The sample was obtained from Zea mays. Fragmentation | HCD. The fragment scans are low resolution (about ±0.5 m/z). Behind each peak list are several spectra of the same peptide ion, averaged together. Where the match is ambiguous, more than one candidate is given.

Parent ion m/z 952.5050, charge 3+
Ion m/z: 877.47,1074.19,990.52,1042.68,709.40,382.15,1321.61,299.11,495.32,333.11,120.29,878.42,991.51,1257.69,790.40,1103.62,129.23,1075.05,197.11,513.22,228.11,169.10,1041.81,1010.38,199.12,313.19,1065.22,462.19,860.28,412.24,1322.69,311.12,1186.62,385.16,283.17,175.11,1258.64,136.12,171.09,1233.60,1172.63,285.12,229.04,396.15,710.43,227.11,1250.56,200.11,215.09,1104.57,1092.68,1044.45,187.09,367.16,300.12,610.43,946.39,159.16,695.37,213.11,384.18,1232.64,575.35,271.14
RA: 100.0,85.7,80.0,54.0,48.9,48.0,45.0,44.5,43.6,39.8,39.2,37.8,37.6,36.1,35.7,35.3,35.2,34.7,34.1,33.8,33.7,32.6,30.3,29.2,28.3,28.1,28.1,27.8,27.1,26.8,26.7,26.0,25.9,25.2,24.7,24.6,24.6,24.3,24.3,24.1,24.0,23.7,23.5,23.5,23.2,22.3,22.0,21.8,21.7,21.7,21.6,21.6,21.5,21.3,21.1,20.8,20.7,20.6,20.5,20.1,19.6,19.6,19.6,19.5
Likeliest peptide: VAGAITPVPGGVGPM(ox)TIAM(ox)LLSNTLESAR - confident, 99%
Elemental formula: C123H211N33O40S2; Calculated monoisotopic mass: 2854.4933 Da; Explained intensity: 51%; Bond coverage: 17 of 28
Fragment annotation:
y1	175.11
y3	333.11
y4	462.19
y5	575.35
y7	790.40
y8	877.47
y9	990.52
y10	1103.62
y11	1250.56
y12	1321.61
y21++	1074.19
b2	171.09
b3	228.11
b4	299.11
b5	412.24
b6	513.22
b7	610.43
b8	709.40
y11-H2O	1232.64
y11-NH3	1233.60
y21-H2O++	1065.22
b6-H2O	495.32
a4	271.14
b8 isotope	710.43
y8 isotope	878.42
y9 isotope	991.51
y10 isotope	1104.57
y12 isotope	1322.69